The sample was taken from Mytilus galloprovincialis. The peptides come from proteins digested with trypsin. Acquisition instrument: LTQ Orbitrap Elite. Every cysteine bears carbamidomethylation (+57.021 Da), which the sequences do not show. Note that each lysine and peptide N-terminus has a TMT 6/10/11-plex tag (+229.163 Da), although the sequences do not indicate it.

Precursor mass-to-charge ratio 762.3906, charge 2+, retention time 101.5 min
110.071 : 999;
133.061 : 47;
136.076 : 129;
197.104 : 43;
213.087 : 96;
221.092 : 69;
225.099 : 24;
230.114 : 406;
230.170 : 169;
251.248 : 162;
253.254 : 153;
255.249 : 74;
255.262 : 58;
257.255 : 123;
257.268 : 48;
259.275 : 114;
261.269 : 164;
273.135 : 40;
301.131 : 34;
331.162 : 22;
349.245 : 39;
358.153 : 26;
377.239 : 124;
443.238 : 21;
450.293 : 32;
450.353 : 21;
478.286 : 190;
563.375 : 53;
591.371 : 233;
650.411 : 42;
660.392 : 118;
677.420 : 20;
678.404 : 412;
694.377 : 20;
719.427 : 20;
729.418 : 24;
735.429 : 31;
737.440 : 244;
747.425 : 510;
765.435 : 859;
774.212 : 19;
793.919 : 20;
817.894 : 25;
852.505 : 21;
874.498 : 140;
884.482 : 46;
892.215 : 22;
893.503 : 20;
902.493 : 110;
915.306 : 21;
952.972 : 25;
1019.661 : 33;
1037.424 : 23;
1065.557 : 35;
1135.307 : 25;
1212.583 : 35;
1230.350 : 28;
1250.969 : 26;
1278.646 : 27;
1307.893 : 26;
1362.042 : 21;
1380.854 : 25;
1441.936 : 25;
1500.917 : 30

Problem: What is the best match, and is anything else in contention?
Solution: FTLSSHYGATPN (confidence 99%)

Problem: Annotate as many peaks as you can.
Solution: imm H = 110.071, y1 = 133.061, imm Y = 136.076, int. SH-28 = 197.104, y2-17 = 213.087, int. YG = 221.092, int. SH = 225.099, y2 = 230.114, tag ion = 230.170, int. HY-28 = 273.135, int. HY = 301.131, y3 = 331.162, a1 = 349.245, int. HYG = 358.153, b1 = 377.239, a2 = 450.293, b2 = 478.286, a3 = 563.375, b3 = 591.371, a4 = 650.411, b4-18 = 660.392, b4 = 678.404, a5 = 737.440, b5-18 = 747.425, b5 = 765.435, a6 = 874.498, b6-18 = 884.482, b6 = 902.493, b7 = 1065.557

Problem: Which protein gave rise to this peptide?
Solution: Uncharacterized protein (MGAL_10B068679, A0A8B6CG35), residues 110 to 121; number of other genes with the same peptide: 1.

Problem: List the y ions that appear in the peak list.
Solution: y1, y2 and y3.

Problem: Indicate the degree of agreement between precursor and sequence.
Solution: Calc. m/z 762.3882, error +3.1 ppm.